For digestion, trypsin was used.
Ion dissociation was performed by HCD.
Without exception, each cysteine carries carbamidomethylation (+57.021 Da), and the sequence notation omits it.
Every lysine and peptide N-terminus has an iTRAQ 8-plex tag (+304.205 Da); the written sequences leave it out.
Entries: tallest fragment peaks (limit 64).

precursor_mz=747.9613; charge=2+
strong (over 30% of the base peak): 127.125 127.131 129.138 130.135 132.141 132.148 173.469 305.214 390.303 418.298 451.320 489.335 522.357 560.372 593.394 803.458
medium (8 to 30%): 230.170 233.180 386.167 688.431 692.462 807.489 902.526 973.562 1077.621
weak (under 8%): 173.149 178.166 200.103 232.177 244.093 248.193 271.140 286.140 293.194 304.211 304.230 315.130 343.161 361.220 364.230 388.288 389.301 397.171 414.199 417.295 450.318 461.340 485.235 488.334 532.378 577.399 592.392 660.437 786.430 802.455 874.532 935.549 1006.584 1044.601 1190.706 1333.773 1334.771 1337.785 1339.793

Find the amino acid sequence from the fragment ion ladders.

A precursor at m/z 747.9613 with charge 2+ means a neutral mass of 1493.908 Da.

y series (read from the C-terminus; start 19.018, water plus a proton):
y1 451.320: +432.302 = K(+304.21)
y2 522.357: +71.037 = A
y3 593.394: +71.037 = A
y4 692.462: +99.068 = V
y5 807.489: +115.027 = D
y6 935.549: +128.060 = Q
y7 1006.584: +71.035 = A
y8 1077.621: +71.037 = A
Delta mass, final y ion to intact peptide (MH+): 417.29 = L/I with the terminal +304.21

From a start of one proton (1.007), the b ions read from the N-terminal end:
b1 418.298: +417.291 = L/I with the terminal +304.21
b2 489.335: +71.037 = A
b3 560.372: +71.037 = A
b4 688.431: +128.059 = Q
b5 803.458: +115.027 = D
b6 902.526: +99.068 = V
b7 973.562: +71.036 = A
b8 1044.601: +71.039 = A
From the final b ion to the full peptide (MH+, water subtracted): 432.30 = K(+304.21)

The match is LAAQDVAAK (calculated mass 1493.903 Da). These steps cannot tell L from I.

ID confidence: 0.99
Assignments: 451.320 y(1) +K, 522.357 y(2) +A, 593.394 y(3) +A, 692.462 y(4) +V, 807.489 y(5) +D, 935.549 y(6) +Q, 1006.584 y(7) +A, 1077.621 y(8) +A, 418.298 b(1) +L, 489.335 b(2) +A, 560.372 b(3) +A, 688.431 b(4) +Q, 803.458 b(5) +D, 902.526 b(6) +V, 973.562 b(7) +A, 1044.601 b(8) +A, 786.430 b(5)-NH3, 390.303 a(1), 461.340 a(2), 532.378 a(3), 660.437 a(4), 874.532 a(6), 271.140 AAQ internal, 286.140 DVA internal, 315.130 AQD internal, 343.161 QDV internal, 386.167 AAQD internal, 414.199 AQDV internal, 305.214 tag ion